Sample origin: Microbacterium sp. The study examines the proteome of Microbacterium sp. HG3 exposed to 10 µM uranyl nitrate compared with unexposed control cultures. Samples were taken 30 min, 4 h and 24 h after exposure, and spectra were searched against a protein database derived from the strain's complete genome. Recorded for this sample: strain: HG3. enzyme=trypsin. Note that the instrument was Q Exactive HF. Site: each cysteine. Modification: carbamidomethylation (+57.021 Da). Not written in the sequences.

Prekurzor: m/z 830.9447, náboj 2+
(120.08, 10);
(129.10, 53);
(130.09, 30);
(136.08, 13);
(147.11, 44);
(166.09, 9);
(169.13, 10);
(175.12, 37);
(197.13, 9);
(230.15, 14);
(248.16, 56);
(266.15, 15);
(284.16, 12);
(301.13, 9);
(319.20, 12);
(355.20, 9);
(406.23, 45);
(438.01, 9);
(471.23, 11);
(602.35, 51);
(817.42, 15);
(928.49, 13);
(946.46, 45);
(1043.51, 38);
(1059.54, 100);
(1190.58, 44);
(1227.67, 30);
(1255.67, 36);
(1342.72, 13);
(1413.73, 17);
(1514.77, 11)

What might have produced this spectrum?
VFGERIDEIPVSATK, probability 90%

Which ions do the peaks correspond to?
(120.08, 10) imm. F;
(129.10, 53) y1-H2O;
(130.09, 30) y1-NH3;
(136.08, 13) none;
(147.11, 44) y1;
(166.09, 9) none;
(169.13, 10) internal PV-CO;
(175.12, 37) none;
(197.13, 9) internal PV;
(230.15, 14) y2-H2O;
(248.16, 56) y2;
(266.15, 15) internal PVS-H2O;
(284.16, 12) internal PVS;
(301.13, 9) none;
(319.20, 12) y3;
(355.20, 9) internal PVSA;
(406.23, 45) y4;
(438.01, 9) none;
(471.23, 11) none;
(602.35, 51) y6;
(817.42, 15) b7;
(928.49, 13) none;
(946.46, 45) b8;
(1043.51, 38) none;
(1059.54, 100) b9;
(1190.58, 44) none;
(1227.67, 30) a11;
(1255.67, 36) b11;
(1342.72, 13) b12;
(1413.73, 17) b13;
(1514.77, 11) b14

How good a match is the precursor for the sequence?
The error is -5.0 ppm relative to the theoretical m/z of 830.9489.

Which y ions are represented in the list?
y1, y2, y3, y4 and y6.

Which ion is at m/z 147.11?
The signal at m/z 147.11 corresponds to y1, namely the last residue (K), charge 1+.

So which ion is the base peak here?
What appears at m/z 1059.54 is b9, namely the first 9 residues (VFGERIDEI), charge 1+.